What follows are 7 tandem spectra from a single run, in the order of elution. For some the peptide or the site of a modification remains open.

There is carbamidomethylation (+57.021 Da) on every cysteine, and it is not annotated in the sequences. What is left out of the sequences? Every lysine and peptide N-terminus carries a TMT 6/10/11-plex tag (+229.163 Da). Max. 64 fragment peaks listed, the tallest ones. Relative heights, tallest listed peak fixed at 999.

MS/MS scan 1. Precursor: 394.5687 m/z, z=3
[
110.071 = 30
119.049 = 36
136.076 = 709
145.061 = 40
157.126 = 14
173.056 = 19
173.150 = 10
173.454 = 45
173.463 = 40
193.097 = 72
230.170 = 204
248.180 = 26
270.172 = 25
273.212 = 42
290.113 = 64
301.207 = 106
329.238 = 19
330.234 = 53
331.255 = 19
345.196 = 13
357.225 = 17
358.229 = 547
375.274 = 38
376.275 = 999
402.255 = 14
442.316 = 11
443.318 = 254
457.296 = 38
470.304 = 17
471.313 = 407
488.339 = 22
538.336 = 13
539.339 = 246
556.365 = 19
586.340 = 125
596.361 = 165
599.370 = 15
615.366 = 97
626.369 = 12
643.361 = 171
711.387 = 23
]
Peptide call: AGLN[Deamidated]GYK - near certain, 99%
Annotation: y1 at 376.275; y2 at 539.339; y2++ at 270.172; y3 at 596.361; y4 at 711.387; b1 at 301.207; b2 at 358.229; b3 at 471.313; b4 at 586.340; b5 at 643.361; a1 at 273.212; a2 at 330.234; a3 at 443.318; a5 at 615.366; internal-N[Deamidated]G-CO at 145.061; internal-N[Deamidated]G at 173.056; imm. Y at 136.076; intact tag at 230.170

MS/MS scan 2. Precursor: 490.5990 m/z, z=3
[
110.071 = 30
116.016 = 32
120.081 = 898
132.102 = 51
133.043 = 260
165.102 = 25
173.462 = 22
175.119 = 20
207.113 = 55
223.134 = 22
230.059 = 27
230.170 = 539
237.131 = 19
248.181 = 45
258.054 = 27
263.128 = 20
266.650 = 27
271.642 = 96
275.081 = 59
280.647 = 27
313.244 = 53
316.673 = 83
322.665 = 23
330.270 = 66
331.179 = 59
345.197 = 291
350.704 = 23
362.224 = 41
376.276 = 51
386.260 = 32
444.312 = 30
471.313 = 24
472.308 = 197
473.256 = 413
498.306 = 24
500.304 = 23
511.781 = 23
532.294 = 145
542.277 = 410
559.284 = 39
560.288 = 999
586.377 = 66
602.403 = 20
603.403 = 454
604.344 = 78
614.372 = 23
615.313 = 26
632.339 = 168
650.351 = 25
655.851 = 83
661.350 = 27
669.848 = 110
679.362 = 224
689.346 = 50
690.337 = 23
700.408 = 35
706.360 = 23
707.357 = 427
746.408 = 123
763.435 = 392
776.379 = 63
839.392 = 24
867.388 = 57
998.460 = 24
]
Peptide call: N[Deamidated]QSFCNKI - near certain, 99%
Annotation: y1 at 132.102; y3 at 603.403; y4 at 763.435; b1 at 345.197; b2 at 473.256; b3 at 560.288; b4 at 707.357; b5 at 867.388; b7++ at 669.848; y3-NH3 at 586.377; y4-NH3 at 746.408; b3-H2O at 542.277; b4-H2O at 689.346; b4-NH3 at 690.337; a3 at 532.294; a4 at 679.362; a5 at 839.392; internal-CN at 275.081; internal-NK-CO at 444.312; internal-NK at 472.308; internal-CNK at 632.339; imm. F at 120.081; imm. C(cam) at 133.043; intact tag at 230.170

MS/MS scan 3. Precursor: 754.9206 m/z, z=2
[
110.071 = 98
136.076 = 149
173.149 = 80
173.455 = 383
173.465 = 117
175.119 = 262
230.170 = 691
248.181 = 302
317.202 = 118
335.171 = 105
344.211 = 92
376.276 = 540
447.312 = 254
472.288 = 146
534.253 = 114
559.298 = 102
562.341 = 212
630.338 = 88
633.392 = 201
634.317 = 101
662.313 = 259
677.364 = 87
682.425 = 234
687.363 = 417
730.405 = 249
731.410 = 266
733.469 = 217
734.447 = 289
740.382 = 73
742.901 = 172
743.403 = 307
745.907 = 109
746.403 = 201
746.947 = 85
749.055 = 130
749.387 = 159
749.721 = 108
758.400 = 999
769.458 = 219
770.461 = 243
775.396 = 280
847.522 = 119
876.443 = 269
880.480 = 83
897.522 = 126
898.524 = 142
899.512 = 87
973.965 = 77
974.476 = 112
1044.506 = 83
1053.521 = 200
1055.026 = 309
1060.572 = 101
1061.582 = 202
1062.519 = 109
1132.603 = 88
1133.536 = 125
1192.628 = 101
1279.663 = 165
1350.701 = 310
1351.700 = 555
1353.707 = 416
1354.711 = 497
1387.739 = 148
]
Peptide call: SGCQITWAK - near certain, 99%
Annotation: y1 at 376.276; y2 at 447.312; y3 at 633.392; y5 at 847.522; y8 at 1192.628; b1 at 317.202; b3 at 534.253; b4 at 662.313; b5 at 775.396; b6 at 876.443; b7 at 1062.519; b7-H2O at 1044.506; a4 at 634.317; parent-H2O++ at 745.907; parent-NH3++ at 746.403; intact tag at 230.170

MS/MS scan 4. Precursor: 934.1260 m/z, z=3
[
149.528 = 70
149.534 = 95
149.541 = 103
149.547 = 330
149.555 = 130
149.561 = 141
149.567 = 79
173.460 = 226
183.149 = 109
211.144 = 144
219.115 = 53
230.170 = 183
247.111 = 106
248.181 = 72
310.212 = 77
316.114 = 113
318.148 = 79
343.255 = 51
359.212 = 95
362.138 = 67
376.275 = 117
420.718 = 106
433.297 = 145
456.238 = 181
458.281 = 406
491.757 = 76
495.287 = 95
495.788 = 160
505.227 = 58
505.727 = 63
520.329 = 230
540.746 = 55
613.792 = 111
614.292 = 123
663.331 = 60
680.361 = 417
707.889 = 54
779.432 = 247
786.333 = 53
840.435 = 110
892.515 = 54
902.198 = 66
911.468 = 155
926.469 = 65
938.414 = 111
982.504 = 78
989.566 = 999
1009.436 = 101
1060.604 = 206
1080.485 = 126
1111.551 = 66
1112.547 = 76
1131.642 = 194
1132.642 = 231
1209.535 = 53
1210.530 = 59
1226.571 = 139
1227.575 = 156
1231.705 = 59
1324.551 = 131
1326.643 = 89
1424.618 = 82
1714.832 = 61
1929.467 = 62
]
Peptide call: EVPS[Phospho]SEAAEDVM[Oxidation]VAAPLVCSGK - toss-up, 60% / EVPSS[Phospho]EAAEDVM[Oxidation]VAAPLVCSGK - long shot, 35%
Annotation, assuming the first: y1 at 376.275; y2 at 433.297; y3 at 520.329; y4 at 680.361; y5 at 779.432; y6 at 892.515; y7 at 989.566; y7++ at 495.287; y8 at 1060.604; y9 at 1131.642; b1 at 359.212; b2 at 458.281; b6 at 938.414; b7 at 1009.436; b8 at 1080.485; b9 at 1209.535; b10 at 1324.551; y4-NH3 at 663.331; b6-H3PO4 at 840.435; b7-H3PO4 at 911.468; b8-H3PO4 at 982.504; b9-H3PO4 at 1111.551; b10-H3PO4 at 1226.571; internal-PL-CO at 183.149; internal-PL at 211.144; internal-VM[Oxidation]-CO at 219.115; internal-VM[Oxidation] at 247.111; internal-PLV at 310.212; internal-AED at 316.114; internal-M[Oxidation]VA at 318.148; internal-DVM[Oxidation] at 362.138; intact tag at 230.170; b9-H3PO4 isotope at 1112.547; y9 isotope at 1132.642; b9 isotope at 1210.530; b10-H3PO4 isotope at 1227.575

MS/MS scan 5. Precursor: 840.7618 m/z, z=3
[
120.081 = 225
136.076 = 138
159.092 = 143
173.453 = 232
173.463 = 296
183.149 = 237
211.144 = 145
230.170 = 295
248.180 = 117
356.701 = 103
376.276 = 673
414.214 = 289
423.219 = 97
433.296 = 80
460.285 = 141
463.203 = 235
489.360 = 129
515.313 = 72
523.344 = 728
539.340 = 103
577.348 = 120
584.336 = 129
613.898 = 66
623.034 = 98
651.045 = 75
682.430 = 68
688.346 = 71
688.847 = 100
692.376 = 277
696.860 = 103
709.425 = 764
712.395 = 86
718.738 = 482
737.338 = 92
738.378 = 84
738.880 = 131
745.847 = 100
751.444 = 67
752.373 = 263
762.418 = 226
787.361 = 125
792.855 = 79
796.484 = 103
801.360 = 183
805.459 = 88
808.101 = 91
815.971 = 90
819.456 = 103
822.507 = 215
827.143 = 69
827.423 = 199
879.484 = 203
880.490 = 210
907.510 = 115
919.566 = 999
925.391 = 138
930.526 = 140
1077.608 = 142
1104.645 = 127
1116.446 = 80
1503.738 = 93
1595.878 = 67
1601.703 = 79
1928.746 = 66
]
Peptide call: RES[Phospho]QDGLSSFGQPLWFK - near certain, 98%
Annotation: y1 at 376.276; y2 at 523.344; y3 at 709.425; y4 at 822.507; y5 at 919.566; y5++ at 460.285; y7 at 1104.645; y12 at 1595.878; b2 at 515.313; b5 at 925.391; b5++ at 463.203; b11++ at 737.338; b12 at 1601.703; b12++ at 801.360; b3-H3PO4 at 584.336; b4-H3PO4 at 712.395; b4-H3PO4++ at 356.701; b5-H3PO4 at 827.423; b5-H3PO4++ at 414.214; b11-H3PO4++ at 688.346; b12-H3PO4 at 1503.738; b12-H3PO4++ at 752.373; b12-NH3++ at 792.855; parent-H3PO4+++ at 808.101; internal-PL-CO at 183.149; internal-PL at 211.144; imm. F at 120.081; imm. W at 159.092; intact tag at 230.170; b11-H3PO4++ isotope at 688.847

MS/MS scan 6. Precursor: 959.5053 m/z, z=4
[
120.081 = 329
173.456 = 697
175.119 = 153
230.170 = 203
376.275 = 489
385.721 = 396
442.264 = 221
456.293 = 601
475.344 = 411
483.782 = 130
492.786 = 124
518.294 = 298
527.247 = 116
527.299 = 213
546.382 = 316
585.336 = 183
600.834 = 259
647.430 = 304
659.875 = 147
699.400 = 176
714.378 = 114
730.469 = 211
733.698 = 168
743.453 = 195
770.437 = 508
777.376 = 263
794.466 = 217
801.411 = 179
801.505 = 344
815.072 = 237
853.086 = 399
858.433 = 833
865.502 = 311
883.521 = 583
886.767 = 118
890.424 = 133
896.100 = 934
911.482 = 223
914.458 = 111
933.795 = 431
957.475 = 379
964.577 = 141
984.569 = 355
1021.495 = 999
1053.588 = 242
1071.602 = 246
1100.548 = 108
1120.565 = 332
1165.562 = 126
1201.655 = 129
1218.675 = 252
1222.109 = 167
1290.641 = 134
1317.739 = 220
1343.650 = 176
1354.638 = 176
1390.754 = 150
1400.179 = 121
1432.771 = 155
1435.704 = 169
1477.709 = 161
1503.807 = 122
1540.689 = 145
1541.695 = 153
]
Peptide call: GQDMETEAHQNKLEEMINELAVAM[Oxidation]TAVK as its M+1 isotope - very likely, 90%
Annotation: y1 at 376.275; y2 at 475.344; y3 at 546.382; y4 at 647.430; y5 at 794.466; y6 at 865.502; y7 at 964.577; b12++ at 914.458; b15+++ at 733.698; b16++ at 1165.562; b16+++ at 777.376; b17++ at 1222.109; b17+++ at 815.072; b18+++ at 853.086; b19++ at 1343.650; b19+++ at 896.100; b20++ at 1400.179; b20+++ at 933.795; b21++ at 1435.704; b21+++ at 957.475; y5-CH4SO at 730.469; y6-CH4SO at 801.505; intact tag at 230.170

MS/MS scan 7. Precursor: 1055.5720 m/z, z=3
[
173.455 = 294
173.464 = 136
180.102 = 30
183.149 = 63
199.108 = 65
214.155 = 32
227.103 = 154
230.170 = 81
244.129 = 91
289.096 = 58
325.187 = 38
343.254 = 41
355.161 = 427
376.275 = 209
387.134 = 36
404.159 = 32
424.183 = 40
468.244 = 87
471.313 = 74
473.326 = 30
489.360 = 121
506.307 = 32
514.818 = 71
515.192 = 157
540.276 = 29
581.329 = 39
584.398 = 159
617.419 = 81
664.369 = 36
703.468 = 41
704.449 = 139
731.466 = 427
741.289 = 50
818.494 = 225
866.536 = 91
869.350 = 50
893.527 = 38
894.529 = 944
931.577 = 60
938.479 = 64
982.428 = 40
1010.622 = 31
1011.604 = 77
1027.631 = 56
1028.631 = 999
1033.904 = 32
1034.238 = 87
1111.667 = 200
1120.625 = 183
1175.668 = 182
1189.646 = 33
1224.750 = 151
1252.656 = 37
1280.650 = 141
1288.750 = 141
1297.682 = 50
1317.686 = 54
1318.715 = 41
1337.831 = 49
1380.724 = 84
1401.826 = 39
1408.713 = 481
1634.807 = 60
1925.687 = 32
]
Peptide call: LQLFYPECQPEQILM[Oxidation]PINSQLK as its M+1 isotope - near certain, 99%
Annotation: y1 at 376.275; y2 at 489.360; y3 at 617.419; y4 at 704.449; y5 at 818.494; y6 at 931.577; y7 at 1028.631; y7++ at 514.818; y8 at 1175.668; y9 at 1288.750; y10 at 1401.826; b1 at 343.254; b2 at 471.313; b3 at 584.398; b4 at 731.466; b5 at 894.529; b7 at 1120.625; b8 at 1280.650; b9 at 1408.713; b11 at 1634.807; y7-H2O at 1010.622; y7-NH3 at 1011.604; y7-NH3++ at 506.307; y8-CH4SO at 1111.667; y9-CH4SO at 1224.750; y10-CH4SO at 1337.831; a4 at 703.468; a5 at 866.536; a8 at 1252.656; a9 at 1380.724; parent-CH4SO+++ at 1033.904; internal-PE-CO at 199.108; internal-PE at 227.103; internal-CQ at 289.096; internal-PIN at 325.187; internal-QPE at 355.161; internal-PEC at 387.134; internal-PEQI at 468.244; internal-PECQ at 515.192; internal-PINSQ at 540.276; internal-PEQIL at 581.329; internal-PECQPE at 741.289; intact tag at 230.170; parent-CH4SO+++ isotope at 1034.238

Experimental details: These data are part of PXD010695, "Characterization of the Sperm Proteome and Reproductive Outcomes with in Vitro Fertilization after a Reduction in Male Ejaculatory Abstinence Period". The sample material stems from Homo sapiens. Conditions of this sample: material: sperm from semen; clinical group: normal. The protease used was trypsin. How were the spectra acquired? On Orbitrap Fusion, using HCD.